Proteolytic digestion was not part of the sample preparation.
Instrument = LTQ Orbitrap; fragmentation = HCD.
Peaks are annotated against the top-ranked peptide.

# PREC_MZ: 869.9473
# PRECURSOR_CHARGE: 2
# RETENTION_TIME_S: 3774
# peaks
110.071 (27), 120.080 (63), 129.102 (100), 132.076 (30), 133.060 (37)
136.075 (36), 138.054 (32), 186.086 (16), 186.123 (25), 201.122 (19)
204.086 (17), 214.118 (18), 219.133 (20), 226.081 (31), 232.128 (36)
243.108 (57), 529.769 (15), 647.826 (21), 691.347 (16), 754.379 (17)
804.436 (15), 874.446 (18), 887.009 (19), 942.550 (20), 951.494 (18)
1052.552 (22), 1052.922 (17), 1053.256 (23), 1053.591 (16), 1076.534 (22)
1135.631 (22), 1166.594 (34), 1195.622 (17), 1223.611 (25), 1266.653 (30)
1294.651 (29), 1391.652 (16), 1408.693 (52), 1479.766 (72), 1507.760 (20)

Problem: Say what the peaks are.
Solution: 133.060 is y1 +N | 232.128 is y2 +V | 243.108 is b2 +NQ | 874.446 is b7 | 1076.534 is b9 +TT | 1223.611 is b10 +F | 1294.651 is b11 +A | 647.826 is b11^2+ | 1408.693 is b12 +N | 1507.760 is b13 +V | 754.379 is b13^2+ | 214.118 is y2-H2O | 1479.766 is y13-NH3 | 226.081 is b2-NH3 | 529.769 is b9-H2O^2+ | 1391.652 is b12-NH3 | 1195.622 is a10 | 1266.653 is a11 | 186.086 is AN internal | 120.080 is imm F

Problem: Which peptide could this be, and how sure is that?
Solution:
- NQNTFLRTTFANVVN	0.99

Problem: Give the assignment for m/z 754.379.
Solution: The ion observed at m/z 754.379 is b13^2+. It represents the first 13 residues (NQNTFLRTTFANV), charge 2+.